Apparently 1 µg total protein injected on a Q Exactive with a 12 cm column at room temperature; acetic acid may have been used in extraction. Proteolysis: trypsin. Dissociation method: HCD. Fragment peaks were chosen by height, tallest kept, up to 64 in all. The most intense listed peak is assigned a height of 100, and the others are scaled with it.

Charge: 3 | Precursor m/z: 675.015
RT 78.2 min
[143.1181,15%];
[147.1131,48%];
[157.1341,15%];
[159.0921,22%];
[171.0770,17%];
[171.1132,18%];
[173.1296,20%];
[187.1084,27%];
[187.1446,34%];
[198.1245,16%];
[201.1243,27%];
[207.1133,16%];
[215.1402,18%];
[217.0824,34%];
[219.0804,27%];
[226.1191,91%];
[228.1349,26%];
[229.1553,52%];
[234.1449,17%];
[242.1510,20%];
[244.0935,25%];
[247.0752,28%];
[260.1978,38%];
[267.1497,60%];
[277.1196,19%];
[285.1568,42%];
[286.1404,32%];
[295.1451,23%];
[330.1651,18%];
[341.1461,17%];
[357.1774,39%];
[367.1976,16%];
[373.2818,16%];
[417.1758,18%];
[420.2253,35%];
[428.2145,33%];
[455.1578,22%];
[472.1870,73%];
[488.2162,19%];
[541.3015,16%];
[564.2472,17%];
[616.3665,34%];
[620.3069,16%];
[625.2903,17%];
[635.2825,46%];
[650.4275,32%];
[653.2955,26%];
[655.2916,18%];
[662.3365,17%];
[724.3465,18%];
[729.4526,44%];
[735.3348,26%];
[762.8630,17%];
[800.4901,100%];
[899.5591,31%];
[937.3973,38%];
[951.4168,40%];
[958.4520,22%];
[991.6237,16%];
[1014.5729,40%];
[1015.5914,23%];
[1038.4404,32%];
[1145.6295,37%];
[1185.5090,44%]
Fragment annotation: {"147.1131": "y1", "260.1978": "y2", "373.2818": "y3", "187.1446": "y3++", "616.3665": "y5", "729.4526": "y6", "800.4901": "y7", "899.5591": "y8", "1145.6295": "y10", "295.1451": "b2", "653.2955": "b6", "564.2472": "b5-H2O", "635.2825": "b6-H2O", "267.1497": "a2", "286.1404": "internal-DVA", "357.1774": "internal-LNE", "428.2145": "internal-ALNE", "472.1870": "internal-PQMD"}
Top hit: FFEGTAPQMDVALNEILK - 99%
Monoisotopic mass: 2022.0132 Da | Matched intensity: 38% | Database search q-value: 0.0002 | Measured neutral mass: 2022.023 Da | Order not fixed by the main ion series: E3-A6, P7-Q8, M9-D10, N14-E15
Apparently also in the isolation window: NGLVSEIQFSSEDAEWSK/3 at m/z 675.99, with y2 234.1449, b3 285.1568, y3 420.2253, y5 620.3069, y6 735.3348, y9 1038.4404, y10 1185.5090